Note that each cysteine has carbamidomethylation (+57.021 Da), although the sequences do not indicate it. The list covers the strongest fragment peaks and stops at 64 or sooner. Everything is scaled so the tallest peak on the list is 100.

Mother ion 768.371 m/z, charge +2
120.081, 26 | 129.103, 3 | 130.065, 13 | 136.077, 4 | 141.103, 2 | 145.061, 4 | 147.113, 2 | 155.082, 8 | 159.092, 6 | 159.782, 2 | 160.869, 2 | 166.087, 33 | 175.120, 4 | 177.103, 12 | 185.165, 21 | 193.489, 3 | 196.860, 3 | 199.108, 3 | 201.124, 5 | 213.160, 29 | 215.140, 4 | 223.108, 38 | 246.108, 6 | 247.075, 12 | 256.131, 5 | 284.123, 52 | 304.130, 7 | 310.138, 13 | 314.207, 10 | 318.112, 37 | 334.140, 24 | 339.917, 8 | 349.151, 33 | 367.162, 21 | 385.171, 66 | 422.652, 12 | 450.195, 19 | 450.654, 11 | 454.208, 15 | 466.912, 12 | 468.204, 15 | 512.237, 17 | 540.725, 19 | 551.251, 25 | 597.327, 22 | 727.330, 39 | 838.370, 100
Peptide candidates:
- LVTPGETPSWTGSGF - high
Modified residues: none | Molecular formula: C70H102N16O23 | Calculated mass: 1534.7304 Da | Matched intensity: 65% | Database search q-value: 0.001 | Peptide ends: one end was not made by the enzyme
Peaks accounted for:
* 120.08 = imm. F
* 145.06 = int(GS)
* 155.08 = int(PG)
* 159.09 = imm. W
* 166.09 = y1
* 185.17 = a2
* 199.11 = int(TP)
* 201.12 = int(VT)
* 213.16 = b2
* 223.11 = y2
* 246.11 = int(TGS)
* 256.13 = int(TPG)
* 284.12 = int(PGE)
* 310.14 = y3
* 314.21 = b3
* 349.15 = y4-H2O
* 367.16 = y4
* 385.17 = int(TPGE)
* 450.20 = y5-H2O
* 468.20 = y5
* 597.33 = b6
* 838.37 = y8

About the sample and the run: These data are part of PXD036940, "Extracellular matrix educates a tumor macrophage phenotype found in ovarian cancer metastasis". Material from Homo sapiens was analysed. Experimental condition: clinical group: ovarian cancer metastasis; extract: ECM enrichment, urea solubilization, trypsin digest. The peptides come from proteins digested with trypsin. Mass spectrometer: Q Exactive.